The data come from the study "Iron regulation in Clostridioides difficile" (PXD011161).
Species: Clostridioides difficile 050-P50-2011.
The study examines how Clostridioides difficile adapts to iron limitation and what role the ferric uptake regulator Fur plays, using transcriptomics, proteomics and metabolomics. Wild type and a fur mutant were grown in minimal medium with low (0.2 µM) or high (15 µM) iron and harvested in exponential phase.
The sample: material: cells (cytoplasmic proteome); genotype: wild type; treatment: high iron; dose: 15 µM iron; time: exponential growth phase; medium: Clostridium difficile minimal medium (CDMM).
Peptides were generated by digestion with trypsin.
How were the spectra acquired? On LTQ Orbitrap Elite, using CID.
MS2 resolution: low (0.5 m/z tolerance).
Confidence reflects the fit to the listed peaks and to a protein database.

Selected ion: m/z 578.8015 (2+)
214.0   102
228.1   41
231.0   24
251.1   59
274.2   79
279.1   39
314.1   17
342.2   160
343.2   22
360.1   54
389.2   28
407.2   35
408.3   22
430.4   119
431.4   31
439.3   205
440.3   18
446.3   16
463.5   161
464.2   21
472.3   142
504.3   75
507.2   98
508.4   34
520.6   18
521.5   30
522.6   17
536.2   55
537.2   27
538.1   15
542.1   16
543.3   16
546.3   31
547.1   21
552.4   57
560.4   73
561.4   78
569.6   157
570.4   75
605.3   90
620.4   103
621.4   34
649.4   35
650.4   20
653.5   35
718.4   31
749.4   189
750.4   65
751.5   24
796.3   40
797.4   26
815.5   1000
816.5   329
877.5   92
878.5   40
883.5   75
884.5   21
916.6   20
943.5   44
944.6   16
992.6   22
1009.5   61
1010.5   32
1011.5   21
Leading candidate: GGVQPLTDDVR - very strong, 99%
Mods: none
Elemental formula: C48H81N15O18
Matched intensity: 59%
Bonds covered: 7 of 10
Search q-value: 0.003
Observed mass: 1155.588 Da
Residues the ladder does not order: G1-V3, V10-R11
Fragment annotation:
274.2,y2
389.2,y3
504.3,y4
605.3,y5
718.4,y6
815.5,y7
943.5,y8
472.3,y8(2+)
214.0,b3
342.2,b4
439.3,b5
552.4,b6
653.5,b7
883.5,b9
463.5,y8-H2O(2+)
569.6,p-H2O(2+)
440.3,b5+i
816.5,y7+i
884.5,b9+i
944.6,y8+i